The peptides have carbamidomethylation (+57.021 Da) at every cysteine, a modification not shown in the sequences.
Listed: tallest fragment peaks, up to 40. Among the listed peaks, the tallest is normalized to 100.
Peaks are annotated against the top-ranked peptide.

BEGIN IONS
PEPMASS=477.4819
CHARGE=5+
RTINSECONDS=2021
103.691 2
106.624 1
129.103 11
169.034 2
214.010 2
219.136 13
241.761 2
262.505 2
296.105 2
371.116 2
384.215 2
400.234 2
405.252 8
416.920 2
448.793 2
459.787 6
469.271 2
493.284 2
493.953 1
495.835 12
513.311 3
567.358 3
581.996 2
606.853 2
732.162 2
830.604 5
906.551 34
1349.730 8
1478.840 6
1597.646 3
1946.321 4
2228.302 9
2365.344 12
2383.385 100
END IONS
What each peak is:
  400.234 y3 +QPR
  513.311 y4 +L
  405.252 y7^2 +PAK
  906.551 y8 +P
  1349.730 b11
  493.284 b12^3 +K
  2228.302 y19-H2O
  2383.385 prec
First choice: HQKAQQRKESKKPPAKLQPR (fairly high)
PTMs: none
Monoisotopic mass: 2382.3720 Da
Bonds covered: 5 of 19
Source protein: Appetite-regulating hormone (Ghrl, Q9EQX0)
Location: 32-51
Taxon: Mus musculus
Order not shown by the fragments: H1-K11, P14-K16, Q18-R20

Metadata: The sample was obtained from Mus musculus. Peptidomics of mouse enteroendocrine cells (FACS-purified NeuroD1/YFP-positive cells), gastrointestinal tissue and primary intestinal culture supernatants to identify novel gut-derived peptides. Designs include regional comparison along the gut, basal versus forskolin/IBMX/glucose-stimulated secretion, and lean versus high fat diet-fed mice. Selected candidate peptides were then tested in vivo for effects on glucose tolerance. The peptides under study were measured in the absence of a protease digestion step. MS used: Q Exactive.